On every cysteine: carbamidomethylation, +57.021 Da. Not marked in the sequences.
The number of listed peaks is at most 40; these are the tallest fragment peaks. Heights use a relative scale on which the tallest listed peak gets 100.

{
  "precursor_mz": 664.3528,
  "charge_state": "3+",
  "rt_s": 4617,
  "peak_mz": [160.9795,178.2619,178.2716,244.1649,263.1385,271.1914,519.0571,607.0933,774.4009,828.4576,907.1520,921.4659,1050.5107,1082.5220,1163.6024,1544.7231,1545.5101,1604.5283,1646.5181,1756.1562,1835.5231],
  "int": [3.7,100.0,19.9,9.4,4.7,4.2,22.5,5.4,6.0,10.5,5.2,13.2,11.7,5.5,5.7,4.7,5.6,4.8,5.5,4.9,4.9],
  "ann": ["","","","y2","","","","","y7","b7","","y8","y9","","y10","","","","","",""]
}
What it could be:
* YNQLPLVIEFTEQTAPK (fairly confident, 90%)
Chemical formula: C92H143N21O28
Theoretical neutral mass: 1990.0411 Da
Precursor error: -2.3 ppm
Cleavages seen: 5 of 16
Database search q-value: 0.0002
From protein: Protein disulfide-isomerase (P4HB, A0A096NTJ3)
Position in protein: 233-249

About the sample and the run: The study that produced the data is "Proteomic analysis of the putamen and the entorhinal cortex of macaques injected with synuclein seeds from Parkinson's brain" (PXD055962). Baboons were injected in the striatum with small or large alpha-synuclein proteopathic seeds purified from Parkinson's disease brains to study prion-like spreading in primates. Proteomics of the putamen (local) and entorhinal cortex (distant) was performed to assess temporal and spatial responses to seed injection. Experimental condition: organism: Papio (baboon). The digestion used trypsin. Fragmentation: HCD; instrument: Orbitrap Fusion Lumos.